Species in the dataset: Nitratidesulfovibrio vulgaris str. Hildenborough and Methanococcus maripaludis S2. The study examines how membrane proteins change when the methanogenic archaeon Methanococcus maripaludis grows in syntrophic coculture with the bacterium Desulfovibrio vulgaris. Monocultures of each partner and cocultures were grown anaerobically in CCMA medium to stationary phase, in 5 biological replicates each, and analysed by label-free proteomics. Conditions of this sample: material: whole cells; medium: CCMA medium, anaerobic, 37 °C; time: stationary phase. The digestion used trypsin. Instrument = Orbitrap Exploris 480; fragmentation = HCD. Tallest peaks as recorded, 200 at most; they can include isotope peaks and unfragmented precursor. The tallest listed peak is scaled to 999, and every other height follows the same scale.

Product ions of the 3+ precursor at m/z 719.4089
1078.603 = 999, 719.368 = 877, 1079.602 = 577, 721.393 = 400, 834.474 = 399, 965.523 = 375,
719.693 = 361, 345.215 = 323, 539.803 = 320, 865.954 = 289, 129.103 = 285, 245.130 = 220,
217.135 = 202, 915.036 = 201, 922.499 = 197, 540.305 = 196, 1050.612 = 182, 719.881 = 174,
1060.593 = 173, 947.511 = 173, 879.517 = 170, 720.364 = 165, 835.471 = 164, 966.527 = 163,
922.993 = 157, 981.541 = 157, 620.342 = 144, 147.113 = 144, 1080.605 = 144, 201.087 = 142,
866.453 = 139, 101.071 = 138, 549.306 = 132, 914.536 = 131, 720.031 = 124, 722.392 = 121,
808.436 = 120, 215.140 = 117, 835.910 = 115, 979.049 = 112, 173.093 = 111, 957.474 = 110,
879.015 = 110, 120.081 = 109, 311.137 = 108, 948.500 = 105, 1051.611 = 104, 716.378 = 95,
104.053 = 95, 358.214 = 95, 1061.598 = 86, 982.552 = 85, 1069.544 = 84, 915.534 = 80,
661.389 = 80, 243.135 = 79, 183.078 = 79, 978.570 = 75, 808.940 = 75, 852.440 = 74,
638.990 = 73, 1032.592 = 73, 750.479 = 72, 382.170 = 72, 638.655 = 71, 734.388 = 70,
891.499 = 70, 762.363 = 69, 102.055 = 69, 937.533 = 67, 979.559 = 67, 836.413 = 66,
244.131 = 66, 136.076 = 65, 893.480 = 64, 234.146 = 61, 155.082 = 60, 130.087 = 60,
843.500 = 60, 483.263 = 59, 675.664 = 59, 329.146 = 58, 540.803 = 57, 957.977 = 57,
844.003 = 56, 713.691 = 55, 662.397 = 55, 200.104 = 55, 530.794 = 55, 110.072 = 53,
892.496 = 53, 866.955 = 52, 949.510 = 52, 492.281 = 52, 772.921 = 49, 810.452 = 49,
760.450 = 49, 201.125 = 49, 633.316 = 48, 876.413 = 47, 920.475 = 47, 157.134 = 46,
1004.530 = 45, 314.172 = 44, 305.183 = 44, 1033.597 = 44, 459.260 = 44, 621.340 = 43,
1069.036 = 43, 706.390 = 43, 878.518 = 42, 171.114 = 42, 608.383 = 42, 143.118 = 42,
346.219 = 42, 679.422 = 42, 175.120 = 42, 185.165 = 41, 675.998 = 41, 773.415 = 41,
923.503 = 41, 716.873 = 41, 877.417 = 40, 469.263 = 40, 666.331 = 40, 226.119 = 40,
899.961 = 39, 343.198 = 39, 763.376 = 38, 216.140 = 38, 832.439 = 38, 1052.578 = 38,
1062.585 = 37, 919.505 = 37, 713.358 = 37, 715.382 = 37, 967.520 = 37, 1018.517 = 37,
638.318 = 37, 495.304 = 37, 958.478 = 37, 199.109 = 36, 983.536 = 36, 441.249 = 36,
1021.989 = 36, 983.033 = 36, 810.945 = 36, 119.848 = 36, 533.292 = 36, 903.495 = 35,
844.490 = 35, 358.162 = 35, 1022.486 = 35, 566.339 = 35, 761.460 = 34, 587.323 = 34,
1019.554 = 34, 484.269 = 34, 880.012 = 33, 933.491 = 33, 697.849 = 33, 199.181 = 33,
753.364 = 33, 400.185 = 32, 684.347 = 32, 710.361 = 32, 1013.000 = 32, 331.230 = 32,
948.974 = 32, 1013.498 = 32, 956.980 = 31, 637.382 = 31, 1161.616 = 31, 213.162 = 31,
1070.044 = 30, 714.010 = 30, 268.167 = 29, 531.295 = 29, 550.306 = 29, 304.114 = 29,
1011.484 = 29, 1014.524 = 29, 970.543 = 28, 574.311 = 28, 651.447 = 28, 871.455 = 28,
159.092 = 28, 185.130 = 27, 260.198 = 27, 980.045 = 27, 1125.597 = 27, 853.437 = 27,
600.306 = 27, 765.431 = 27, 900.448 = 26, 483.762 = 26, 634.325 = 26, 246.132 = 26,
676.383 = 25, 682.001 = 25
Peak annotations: 147.113 y1 | 345.215 y3 | 492.281 y4 | 549.306 y5 | 620.342 y6 | 721.393 y7 | 834.474 y8 | 981.541 y9 | 843.500 y16^2 | 879.015 y17^2 | 914.536 y18^2 | 978.570 y19^2 | 201.087 b2 | 329.146 b3 | 400.185 b4 | 684.347 b7 | 852.440 b9 | 965.523 b10 | 483.263 b10^2 | 1078.603 b11 | 539.803 b11^2 | 129.103 y1-H2O | 130.087 y1-NH3 | 183.078 b2-H2O | 311.137 b3-H2O | 382.170 b4-H2O | 666.331 b7-H2O | 947.511 b10-H2O | 948.500 b10-NH3 | 1060.593 b11-H2O | 530.794 b11-H2O^2 | 102.055 a1 | 173.093 a2 | 1050.612 a11 | 157.134 AL-CO internal | 171.114 PT-CO internal | 185.130 AL internal | 199.109 PT internal | 200.104 AQ internal | 215.140 LT internal | 217.135 PF-CO internal | 245.130 PF internal | 343.198 LTAG internal | 358.214 IPF internal | 459.260 PFLT internal | 587.323 PFLTAG internal | 101.071 immonium Q | 120.081 immonium F | 246.132 PF internal M+1 | 346.219 y3 M+1 | 483.762 b10^2 M+1 | 531.295 b11-H2O^2 M+1 | 540.305 b11^2 M+1 | 540.803 b11^2 M+2 | 550.306 y5 M+1 | 621.340 y6 M+1 | 722.392 y7 M+1 | 835.471 y8 M+1 | 844.003 y16^2 M+1 | 853.437 b9 M+1 | 879.517 y17^2 M+1 | 880.012 y17^2 M+2 | 915.036 y18^2 M+1 | 915.534 y18^2 M+2 | 949.510 b10-NH3 M+1 | 966.527 b10 M+1 | 982.552 y9 M+1 | 1051.611 a11 M+1 | 1061.598 b11-H2O M+1 | 1079.602 b11 M+1 | 1080.605 b11 M+2
Putative IDs:
* EAQAAGRPALIPFLTAGFPTK [99%]
Modifications: none
Elemental formula: C100H158N26O27
Bonds covered: 16 of 20
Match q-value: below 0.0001
Source protein: Tryptophan synthase alpha chain (trpA, Q72EU7)
Position in protein: 12-32
Measured neutral mass: 2155.205 Da